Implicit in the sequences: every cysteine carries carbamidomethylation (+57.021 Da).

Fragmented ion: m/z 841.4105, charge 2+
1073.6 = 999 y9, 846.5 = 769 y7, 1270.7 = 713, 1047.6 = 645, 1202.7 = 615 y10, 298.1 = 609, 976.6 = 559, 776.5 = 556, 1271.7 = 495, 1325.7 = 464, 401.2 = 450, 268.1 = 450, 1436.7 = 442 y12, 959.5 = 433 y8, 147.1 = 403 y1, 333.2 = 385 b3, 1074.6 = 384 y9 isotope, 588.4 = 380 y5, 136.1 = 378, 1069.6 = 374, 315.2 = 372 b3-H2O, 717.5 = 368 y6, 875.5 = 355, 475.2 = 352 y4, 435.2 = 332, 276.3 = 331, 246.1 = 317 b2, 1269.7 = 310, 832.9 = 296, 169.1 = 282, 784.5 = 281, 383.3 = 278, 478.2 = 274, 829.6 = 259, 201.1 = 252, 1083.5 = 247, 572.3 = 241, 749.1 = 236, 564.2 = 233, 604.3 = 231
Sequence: MNSFENLEEINTIK [very high]
Modifications: none
Formula: C72H116N18O26S
Theoretical neutral mass: 1680.8029 Da
Mass error: +2.1 ppm
Backbone bonds with an ion: 10 of 13
Protein match: Copper amine oxidase-like protein (Nmar_0471, A9A181)
Species: Nitrosopumilus maritimus
Measured neutral mass: 1680.806 Da
Order not fixed by the main ion series: M1-N2, N11-I13

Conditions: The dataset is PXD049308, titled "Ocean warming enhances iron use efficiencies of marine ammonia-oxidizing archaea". The biological source of the sample is Nitrosopumilus maritimus SCM1. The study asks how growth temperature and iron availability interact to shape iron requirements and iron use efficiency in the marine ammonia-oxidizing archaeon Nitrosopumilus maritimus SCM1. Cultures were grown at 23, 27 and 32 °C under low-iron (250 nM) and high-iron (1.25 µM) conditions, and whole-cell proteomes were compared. Sample details: strain: SCM1; material: whole cells; medium: trace metal clean medium with 1 mM ammonia. Enzymatic digestion was performed using trypsin. Instrument used: Orbitrap Fusion. Fragments were measured at unit resolution, so match them within 0.5 m/z.